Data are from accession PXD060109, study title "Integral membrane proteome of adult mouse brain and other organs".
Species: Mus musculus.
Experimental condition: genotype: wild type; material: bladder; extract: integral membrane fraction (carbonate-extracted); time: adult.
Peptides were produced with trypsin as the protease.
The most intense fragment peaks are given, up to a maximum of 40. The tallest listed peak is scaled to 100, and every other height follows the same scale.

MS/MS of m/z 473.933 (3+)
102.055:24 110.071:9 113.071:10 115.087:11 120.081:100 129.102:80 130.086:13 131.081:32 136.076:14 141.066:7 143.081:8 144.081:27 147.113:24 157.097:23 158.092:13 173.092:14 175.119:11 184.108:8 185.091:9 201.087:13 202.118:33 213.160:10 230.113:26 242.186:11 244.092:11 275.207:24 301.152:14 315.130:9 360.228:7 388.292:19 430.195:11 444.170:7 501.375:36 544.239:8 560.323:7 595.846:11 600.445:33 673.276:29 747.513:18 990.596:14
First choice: (cam)-TAAENEFVLLKK
Match confidence: 75%
Peak assignments: 102.055 -> Imm-E, 115.087 -> internal AA-CO, 120.081 -> Imm-F, 129.102 -> y1-H2O, 130.086 -> y1-NH3, 131.081 -> a1, 143.081 -> internal AA, 147.113 -> y1, 173.092 -> internal AE-CO, 201.087 -> internal AE, 202.118 -> a2, 213.160 -> internal VL, 230.113 -> b2, 242.186 -> internal LK, 244.092 -> internal EN, 275.207 -> y2, 301.152 -> b3, 315.130 -> internal AEN, 360.228 -> internal FVL, 388.292 -> y3, 430.195 -> b4, 444.170 -> internal AENE, 501.375 -> y4, 544.239 -> b5, 560.323 -> y9(2+), 595.846 -> y10(2+), 600.445 -> y5, 673.276 -> b6, 747.513 -> y6, 990.596 -> y8